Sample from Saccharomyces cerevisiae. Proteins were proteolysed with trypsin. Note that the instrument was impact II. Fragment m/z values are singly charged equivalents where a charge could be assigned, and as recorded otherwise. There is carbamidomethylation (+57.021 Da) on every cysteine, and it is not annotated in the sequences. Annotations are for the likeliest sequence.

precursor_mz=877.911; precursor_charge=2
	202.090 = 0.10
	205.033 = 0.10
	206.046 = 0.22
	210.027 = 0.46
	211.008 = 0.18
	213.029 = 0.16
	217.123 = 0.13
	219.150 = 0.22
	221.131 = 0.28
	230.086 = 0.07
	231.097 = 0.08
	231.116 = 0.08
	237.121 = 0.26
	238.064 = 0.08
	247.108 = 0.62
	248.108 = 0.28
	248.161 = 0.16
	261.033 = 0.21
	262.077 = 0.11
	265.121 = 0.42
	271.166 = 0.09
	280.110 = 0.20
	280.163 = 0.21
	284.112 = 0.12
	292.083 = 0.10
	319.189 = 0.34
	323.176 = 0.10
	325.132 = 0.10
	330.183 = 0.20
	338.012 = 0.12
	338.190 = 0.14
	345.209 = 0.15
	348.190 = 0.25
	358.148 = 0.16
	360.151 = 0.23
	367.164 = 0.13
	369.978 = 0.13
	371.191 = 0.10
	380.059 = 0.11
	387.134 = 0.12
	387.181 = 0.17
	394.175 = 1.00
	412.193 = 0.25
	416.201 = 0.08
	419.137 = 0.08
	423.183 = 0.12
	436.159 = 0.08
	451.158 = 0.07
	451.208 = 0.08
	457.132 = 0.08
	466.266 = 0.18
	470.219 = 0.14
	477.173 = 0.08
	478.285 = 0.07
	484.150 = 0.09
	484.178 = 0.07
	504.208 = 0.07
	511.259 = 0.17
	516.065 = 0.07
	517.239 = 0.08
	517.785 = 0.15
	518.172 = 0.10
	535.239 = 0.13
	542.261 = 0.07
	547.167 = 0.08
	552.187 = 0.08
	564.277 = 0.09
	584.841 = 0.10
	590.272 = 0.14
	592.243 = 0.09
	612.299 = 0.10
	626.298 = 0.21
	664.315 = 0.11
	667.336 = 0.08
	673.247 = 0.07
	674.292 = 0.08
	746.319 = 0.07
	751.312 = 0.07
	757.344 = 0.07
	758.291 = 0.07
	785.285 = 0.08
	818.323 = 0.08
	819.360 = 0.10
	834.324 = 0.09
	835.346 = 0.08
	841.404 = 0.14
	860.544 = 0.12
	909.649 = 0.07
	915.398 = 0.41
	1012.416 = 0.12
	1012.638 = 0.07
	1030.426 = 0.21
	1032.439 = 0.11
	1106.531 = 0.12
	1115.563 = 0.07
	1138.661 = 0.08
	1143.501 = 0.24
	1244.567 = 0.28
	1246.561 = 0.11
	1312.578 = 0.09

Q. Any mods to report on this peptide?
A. None.

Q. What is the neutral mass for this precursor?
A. 1753.807 Da [(m/z − 1.00728) × 2].

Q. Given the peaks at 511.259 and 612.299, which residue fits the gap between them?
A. Gap 101.040: threonine (T), residue mass 101.048.

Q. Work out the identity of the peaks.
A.
  248.161 y2+ +TK
  466.266 y4+ +FA
  626.298 y5+ +C
  757.344 y6+ +M
  915.398 y8+ +GT
  1030.426 y9+ +D
  1143.501 y10+ +I
  1244.567 y11+ +T
  265.121 b2+ +YT
  412.193 b3+ +F
  511.259 b4+ +V
  612.299 b5+ +T
  1012.416 y9-H2O+
  247.108 b2-H2O+
  394.175 b3-H2O+
  237.121 a2+
  330.183 int(TFV-H2O)
  348.190 int(TFV)

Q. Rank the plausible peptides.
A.
  YTFVTIDGTMCFATK (99%)